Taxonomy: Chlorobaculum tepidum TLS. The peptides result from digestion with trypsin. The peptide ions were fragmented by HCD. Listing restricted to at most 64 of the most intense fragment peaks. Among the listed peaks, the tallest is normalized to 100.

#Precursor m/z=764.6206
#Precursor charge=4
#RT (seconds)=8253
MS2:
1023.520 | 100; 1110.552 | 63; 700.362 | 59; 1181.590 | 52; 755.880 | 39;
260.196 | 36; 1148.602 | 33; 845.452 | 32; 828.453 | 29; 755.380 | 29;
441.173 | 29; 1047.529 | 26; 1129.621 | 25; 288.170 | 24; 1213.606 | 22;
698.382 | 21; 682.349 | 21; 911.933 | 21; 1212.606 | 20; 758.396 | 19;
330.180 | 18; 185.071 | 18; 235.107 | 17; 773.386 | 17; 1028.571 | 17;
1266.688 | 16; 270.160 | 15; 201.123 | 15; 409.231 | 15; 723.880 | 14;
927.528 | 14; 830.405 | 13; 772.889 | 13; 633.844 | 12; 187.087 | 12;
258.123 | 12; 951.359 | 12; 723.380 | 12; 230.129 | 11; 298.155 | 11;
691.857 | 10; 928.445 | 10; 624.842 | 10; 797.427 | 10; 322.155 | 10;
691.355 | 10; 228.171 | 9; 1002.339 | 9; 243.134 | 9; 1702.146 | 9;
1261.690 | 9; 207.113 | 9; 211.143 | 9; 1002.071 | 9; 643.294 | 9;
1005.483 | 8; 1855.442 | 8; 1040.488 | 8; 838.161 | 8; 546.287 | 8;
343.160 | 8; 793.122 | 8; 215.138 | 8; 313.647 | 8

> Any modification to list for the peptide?
Yes, as follows: deamidation on N15.

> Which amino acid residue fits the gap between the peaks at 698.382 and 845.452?
Delta = 147.070; match: phenylalanine (F) (residue mass 147.068).

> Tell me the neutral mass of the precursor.
Computed: 3054.453 Da. Method: (m/z − 1.00728) × 4.

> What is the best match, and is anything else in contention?
VKGEIGNFMAWYDYN[Deamidated]HTTVKPGGNDIK
Certainty: very high

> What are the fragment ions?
[(260.196, "y2"), (546.287, "y5"), (700.362, "y7"), (828.453, "y8"), (927.528, "y9"), (1028.571, "y10"), (1129.621, "y11"), (1266.688, "y12"), (633.844, "y12(2+)"), (691.355, "y13(2+)"), (772.889, "y14(2+)"), (830.405, "y15(2+)"), (911.933, "y16(2+)"), (1040.488, "y18(2+)"), (228.171, "b2"), (698.382, "b7"), (845.452, "b8"), (1047.529, "b10"), (682.349, "y7-18"), (624.842, "y12-18(2+)"), (211.143, "b2-17"), (343.160, "int. NDI"), (441.173, "int. PGGND"), (691.857, "y13(2+) M+1"), (773.386, "y14(2+) M+1")]

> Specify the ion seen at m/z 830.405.
The signal at m/z 830.405 corresponds to y15(2+), namely the last 15 residues (DYNHTTVKPGGNDIK), charge 2+.